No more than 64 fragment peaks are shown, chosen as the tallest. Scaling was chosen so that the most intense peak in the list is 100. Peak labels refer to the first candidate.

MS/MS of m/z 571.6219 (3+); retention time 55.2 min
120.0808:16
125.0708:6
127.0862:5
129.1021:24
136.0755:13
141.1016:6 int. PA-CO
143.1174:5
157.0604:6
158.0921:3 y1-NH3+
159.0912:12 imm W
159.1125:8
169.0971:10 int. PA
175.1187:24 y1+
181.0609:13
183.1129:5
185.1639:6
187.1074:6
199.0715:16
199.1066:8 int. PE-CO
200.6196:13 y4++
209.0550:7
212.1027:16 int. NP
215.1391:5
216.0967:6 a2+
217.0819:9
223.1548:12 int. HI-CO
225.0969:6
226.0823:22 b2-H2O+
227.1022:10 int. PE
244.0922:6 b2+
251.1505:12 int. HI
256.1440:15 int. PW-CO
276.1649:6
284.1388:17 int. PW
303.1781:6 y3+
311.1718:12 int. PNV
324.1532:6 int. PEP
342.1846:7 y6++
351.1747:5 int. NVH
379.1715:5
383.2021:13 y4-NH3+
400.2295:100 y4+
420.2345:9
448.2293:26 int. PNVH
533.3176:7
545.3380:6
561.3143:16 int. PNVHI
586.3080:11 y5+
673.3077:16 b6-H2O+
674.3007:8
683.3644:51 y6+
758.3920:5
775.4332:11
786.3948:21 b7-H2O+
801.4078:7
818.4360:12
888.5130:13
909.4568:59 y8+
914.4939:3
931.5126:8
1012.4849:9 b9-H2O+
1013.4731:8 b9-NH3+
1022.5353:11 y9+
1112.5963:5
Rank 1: ENPNVHIPEPWPAGR
Match probability: 0.99
Not ruled out: -
Modifications: none; Calculated mass: 1711.8431 Da; Precursor mass error: +0.5 ppm; Explained intensity: 68%; Backbone bonds with an ion: 8 of 14; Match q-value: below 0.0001

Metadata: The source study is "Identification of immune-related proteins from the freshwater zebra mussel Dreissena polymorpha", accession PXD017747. In terms of species, the sample is from Dreissena polymorpha. enzyme=trypsin. Source instrument: Q Exactive HF.